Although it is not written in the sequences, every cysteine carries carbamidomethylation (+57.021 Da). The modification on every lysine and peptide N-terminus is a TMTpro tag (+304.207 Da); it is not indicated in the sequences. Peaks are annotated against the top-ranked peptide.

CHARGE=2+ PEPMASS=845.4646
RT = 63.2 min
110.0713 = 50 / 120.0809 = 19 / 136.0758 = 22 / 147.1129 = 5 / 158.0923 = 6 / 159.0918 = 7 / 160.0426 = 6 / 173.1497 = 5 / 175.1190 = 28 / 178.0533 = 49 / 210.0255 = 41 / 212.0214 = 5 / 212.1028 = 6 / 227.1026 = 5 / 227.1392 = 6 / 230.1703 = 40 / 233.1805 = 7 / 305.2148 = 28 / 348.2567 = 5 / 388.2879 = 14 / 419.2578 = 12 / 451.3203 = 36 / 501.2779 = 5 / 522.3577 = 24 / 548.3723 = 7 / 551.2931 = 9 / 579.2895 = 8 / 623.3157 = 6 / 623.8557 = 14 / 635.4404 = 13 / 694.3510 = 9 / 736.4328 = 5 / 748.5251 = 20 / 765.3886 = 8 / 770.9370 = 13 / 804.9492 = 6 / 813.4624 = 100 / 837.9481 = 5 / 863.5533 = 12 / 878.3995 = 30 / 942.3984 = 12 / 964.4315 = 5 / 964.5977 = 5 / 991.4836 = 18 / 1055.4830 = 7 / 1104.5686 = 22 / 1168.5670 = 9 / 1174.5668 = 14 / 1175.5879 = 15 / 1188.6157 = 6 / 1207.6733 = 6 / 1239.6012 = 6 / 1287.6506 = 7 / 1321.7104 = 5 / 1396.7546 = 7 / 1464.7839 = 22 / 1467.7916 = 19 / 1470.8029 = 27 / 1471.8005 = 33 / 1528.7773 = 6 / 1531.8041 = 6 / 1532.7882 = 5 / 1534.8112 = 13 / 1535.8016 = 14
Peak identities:
305.21 → intact tag
419.26 → b1
451.32 → y1
522.36 → y2
551.29 → a2
579.29 → b2
635.44 → y3
748.53 → y4
813.46 → p-64^2
863.55 → y5
878.40 → b5-64
942.40 → b5
964.60 → y6
991.48 → b6-64
1055.48 → b6
1104.57 → b7-64
1168.57 → b7
1207.67 → y8-64
1239.60 → b8
Suggested sequence: NCM(ox)TDLLAK [very high, 99%]
Modified residues: oxidation on M3
Elemental formula: C59[13C]14H126N14[15N]4O22S2
Monoisotopic mass: 1688.9087 Da
Mass error: +3.5 ppm
Bonds covered: 8 of 8
From protein: Receptor expression-enhancing protein 5 (Reep5, Q60870)
Taxon: Mus musculus
Precursor neutral mass: 1688.915 Da
Residues whose order the peaks leave open: none

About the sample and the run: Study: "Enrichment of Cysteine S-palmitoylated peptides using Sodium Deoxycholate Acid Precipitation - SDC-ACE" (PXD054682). Species in the dataset: Acyrthosiphon pisum and Mus musculus. Experimental condition: material: tissue membrane protein fraction (pooled TMT mix of six tissues); tmt channels: kidney, heart, brain, liver, brown adipose tissue, white adipose tissue (2 replicates each), tissue mixture; extract: SDC-ACE enriched de-palmitoylated peptides; method: TMTpro labelling, high pH RP fractionation, Orbitrap Exploris 480, HCD; fraction: high pH fraction 05. Peptides were generated by digestion with trypsin. MS/MS fragmentation: HCD.